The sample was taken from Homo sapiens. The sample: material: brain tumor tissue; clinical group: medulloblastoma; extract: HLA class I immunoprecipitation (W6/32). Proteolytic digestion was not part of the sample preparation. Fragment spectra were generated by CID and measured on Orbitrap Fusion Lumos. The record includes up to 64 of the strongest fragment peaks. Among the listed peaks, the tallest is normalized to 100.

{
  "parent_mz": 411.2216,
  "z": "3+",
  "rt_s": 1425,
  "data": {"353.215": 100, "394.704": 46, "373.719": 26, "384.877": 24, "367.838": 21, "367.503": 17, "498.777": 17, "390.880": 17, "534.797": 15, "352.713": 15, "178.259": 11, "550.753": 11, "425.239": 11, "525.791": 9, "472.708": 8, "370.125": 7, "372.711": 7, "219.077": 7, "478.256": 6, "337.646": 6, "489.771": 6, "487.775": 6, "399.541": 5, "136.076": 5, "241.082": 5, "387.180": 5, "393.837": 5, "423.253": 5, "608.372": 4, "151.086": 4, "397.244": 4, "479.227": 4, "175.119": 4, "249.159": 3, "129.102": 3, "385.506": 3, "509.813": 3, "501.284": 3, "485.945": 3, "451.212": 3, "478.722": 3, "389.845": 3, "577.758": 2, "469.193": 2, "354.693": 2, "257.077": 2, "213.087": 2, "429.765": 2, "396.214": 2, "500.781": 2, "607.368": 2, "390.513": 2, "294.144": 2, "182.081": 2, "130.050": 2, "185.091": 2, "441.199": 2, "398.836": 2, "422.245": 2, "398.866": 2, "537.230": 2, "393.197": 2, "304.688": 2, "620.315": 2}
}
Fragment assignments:
  136.076 immonium Y
  182.081 y1
  249.159 a2
  478.256 y7^2
  525.791 b8^2
  534.797 y8^2
Sequences that fit:
* YIRMTKEKY, 90%
PTMs: none | Precursor error: -0.1 ppm | Cleavages seen: 3 of 8 | Species: Homo sapiens | Precursor neutral mass: 1230.643 Da | Order not fixed by the main ion series: R3-K8